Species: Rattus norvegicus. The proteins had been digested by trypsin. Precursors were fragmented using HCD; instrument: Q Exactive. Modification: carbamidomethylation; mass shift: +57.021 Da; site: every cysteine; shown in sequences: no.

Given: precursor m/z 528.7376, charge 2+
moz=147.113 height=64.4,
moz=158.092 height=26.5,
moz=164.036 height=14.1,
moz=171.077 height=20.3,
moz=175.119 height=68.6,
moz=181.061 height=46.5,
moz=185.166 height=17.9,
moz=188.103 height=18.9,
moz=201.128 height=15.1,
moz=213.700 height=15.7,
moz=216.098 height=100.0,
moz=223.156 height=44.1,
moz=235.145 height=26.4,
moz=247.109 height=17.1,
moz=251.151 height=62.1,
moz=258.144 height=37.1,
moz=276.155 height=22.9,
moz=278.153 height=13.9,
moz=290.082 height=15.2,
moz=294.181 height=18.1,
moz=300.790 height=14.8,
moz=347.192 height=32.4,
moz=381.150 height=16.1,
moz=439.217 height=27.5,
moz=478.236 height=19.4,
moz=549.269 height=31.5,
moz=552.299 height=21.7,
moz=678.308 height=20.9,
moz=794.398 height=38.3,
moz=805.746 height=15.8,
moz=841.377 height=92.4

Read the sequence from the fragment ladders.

Neutral precursor mass: 1055.461 Da, from m/z 528.7376 at charge 2+.

Starting from water plus a proton (19.018), the y series reads from the C-terminus:
y1 147.113: +128.095 = K
y2 276.155: +129.042 = E
y3 347.192: +71.037 = A
y4 478.236: +131.044 = M
y5 549.269: +71.033 = A
y6 678.308: +129.039 = E
y7 841.377: +163.069 = Y
Taking the last y ion from MH+ leaves 215.09 = a gap that could be N + T, or Q + S

That gives [gap 215.09]YEAMAEK; these steps do not settle the rest.

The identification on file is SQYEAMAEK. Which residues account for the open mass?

The gap of 215.09 is SQ, calculated 215.091.
Total: 1055.459 Da calculated, 1055.461 Da from the precursor.

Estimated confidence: almost certain
Peak annotations: {"y1": 147.113, "a2": 188.103, "b2": 216.098, "y2-18": 258.144, "y2": 276.155, "y3": 347.192, "y4": 478.236, "y5": 549.269, "y6": 678.308, "y7": 841.377}